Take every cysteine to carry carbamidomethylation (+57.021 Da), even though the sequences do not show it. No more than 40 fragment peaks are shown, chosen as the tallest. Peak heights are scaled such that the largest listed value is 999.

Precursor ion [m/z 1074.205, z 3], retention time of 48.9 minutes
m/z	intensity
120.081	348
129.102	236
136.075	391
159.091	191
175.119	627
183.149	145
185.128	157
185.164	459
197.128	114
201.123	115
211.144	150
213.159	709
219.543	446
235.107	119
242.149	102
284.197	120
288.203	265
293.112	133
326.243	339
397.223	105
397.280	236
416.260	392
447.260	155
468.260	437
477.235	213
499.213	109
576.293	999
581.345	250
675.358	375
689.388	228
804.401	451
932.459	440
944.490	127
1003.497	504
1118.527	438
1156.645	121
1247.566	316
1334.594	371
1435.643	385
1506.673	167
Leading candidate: IVIAYEPIWAIGTGETATSEDAQEVCGAIR (99%)
Theoretical neutral mass: 3219.5758 Da; Intensity explained: 88%; Cleavages seen: 18 of 29; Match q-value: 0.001
Peak annotations:
120.081	348	none
129.102	236	none
136.075	391	imm(Y)
159.091	191	imm(W)
175.119	627	y1
183.149	145	int PI-CO
185.128	157	int IA
185.164	459	a2
197.128	114	none
201.123	115	none
211.144	150	int PI
213.159	709	b2
219.543	446	none
235.107	119	int AY
242.149	102	int AIG
284.197	120	int VIA
288.203	265	y2
293.112	133	int YE
326.243	339	b3
397.223	105	int PIW
397.280	236	b4
416.260	392	y4
447.260	155	int VIAY
468.260	437	int PIWA
477.235	213	int IAYE
499.213	109	none
576.293	999	y5
581.345	250	int PIWAI
675.358	375	y6
689.388	228	b6
804.401	451	y7
932.459	440	y8
944.490	127	none
1003.497	504	y9
1118.527	438	y10
1156.645	121	b10
1247.566	316	y11
1334.594	371	y12
1435.643	385	y13
1506.673	167	y14

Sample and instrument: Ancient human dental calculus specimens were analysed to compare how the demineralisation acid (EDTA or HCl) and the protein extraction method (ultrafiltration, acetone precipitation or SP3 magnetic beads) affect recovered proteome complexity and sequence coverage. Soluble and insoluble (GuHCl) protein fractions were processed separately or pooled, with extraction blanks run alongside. Sample details: organism: Homo sapiens; material: ancient dental calculus; protein fraction: insoluble (GuHCl). Enzyme used for proteolysis: trypsin.